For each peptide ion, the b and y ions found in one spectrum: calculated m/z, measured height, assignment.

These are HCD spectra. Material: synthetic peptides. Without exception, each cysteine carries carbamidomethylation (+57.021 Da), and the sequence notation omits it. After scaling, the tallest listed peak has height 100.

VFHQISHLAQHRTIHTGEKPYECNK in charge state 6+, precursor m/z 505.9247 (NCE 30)
147.113	30	y1+
247.144	17	b2+
261.156	11	y2+
384.203	17	b3+
405.676	53	y6++
421.186	17	y3+
425.222	11	b7++
512.262	12	b4+
550.229	17	y4+
562.756	26	y9++
613.280	36	y10++
690.338	41	y17+++
712.378	15	b6+
728.032	17	y18+++
810.345	100	y6+

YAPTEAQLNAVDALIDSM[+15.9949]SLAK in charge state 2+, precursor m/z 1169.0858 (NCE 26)
147.113	2	y1+
218.150	6	y2+
235.108	3	b2+
331.234	3	y3+
418.266	7	y4+
433.208	3	b4+
562.251	11	b5+
565.301	3	y5+
633.288	15	b6+
652.333	19	y6+
761.346	16	b7+
767.360	32	y7+
852.945	1	y16++
874.430	21	b8+
880.444	22	y8+
888.464	1	y17++
988.473	8	b9+
993.529	14	y9+
1052.036	100	y20++
1059.510	11	b10+
1064.566	19	y10+
1087.554	6	y21++
1158.579	11	b11+
1179.593	44	y11+
1273.606	5	b12+
1278.661	27	y12+
1344.643	3	b13+
1349.698	21	y13+
1457.727	4	b14+
1463.741	36	y14+
1570.811	3	b15+
1576.825	21	y15+
1685.838	1	b16+
1704.884	11	y16+
1775.921	9	y17+
1904.963	2	y18+

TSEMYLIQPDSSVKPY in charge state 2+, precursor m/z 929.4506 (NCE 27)
182.081	1	y1+
189.087	6	b2+
279.134	74	y2+
318.130	34	b3+
407.229	37	y3+
446.724	1	y8++
449.170	24	b4+
506.297	3	y4+
593.329	4	y5+
612.233	24	b5+
705.369	1	y12++
725.317	43	b6+
790.387	1	b14++
795.388	4	y7+
838.401	21	b7+
892.441	100	y8+
966.460	10	b8+
1020.500	35	y9+
1133.584	44	y10+
1246.668	29	y11+
1409.731	15	y12+
1451.672	1	b13+
1540.772	4	y13+
1669.814	1	y14+

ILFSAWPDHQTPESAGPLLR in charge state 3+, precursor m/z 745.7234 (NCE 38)
175.119	28	y1+
227.175	58	b2+
288.203	6	y2+
374.244	5	b3+
461.276	3	b4+
470.267	5	y9++
498.340	8	y4+
555.361	21	y5+
626.398	11	y6+
653.349	15	y12++
710.863	2	y13++
713.430	31	y7+
718.392	2	b6+
759.389	28	y14++
842.473	8	y8+
852.429	10	y15++
931.463	5	y17++
939.526	100	y9+
1004.997	5	y18++
1040.573	45	y10+
1168.632	27	y11+
1305.691	15	y12+
1420.718	9	y13+
1517.771	25	y14+

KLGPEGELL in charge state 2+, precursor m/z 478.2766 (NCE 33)
132.102	85	y1+
245.186	40	y2+
356.187	10	b7++
525.303	13	b5+
582.325	14	b6+
711.367	100	b7+
824.451	52	b8+